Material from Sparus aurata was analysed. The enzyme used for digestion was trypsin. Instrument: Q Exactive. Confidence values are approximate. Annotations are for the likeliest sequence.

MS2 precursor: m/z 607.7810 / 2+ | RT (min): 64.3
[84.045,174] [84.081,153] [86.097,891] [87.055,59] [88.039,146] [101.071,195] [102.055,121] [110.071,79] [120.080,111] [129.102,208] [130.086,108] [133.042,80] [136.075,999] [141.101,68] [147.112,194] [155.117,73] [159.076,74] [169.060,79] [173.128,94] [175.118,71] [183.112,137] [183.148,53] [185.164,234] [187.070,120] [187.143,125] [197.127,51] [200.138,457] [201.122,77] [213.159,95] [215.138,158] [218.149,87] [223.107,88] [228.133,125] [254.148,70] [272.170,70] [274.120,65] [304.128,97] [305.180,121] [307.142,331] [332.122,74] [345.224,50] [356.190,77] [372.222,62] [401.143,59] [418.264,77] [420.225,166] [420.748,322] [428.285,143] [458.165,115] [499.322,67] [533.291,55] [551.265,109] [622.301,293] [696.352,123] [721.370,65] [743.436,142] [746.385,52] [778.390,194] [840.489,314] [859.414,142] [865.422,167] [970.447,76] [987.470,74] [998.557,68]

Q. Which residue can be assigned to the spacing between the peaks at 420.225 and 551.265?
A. The observed gap, 131.040, agrees with the residue mass of methionine (M), 131.040.

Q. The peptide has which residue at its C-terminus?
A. K, lysine.

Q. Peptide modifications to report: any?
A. Yes, it bears carbamidomethylation on C10.

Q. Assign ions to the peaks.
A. y1 +K 147.112; y2 +C[+57.0215] 307.142; y3 +L 420.225; y4 +M 551.265; y5 +A 622.301; y6 +V 721.370; y7 +G 778.390; y8 +S 865.422; b2 +EG 187.070; y1-18 129.102; y1-17 130.086; b2-18 169.060; b3-18 332.122; a1 102.055; a2 159.076; internal GVA 228.133; internal LC[+57.0215] 274.120; immonium E-18 84.045; immonium K-17 84.081; immonium L/I 86.097; immonium C(cam) 133.042; immonium Y 136.075

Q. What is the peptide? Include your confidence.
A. EGYSGVAMLC[+57.0215]K
How sure: 99%

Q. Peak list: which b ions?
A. b2.

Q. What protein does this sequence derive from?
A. DNA-(apurinic or apyrimidinic site) endonuclease (APEX1, A0A671VI81), residues 179 to 189.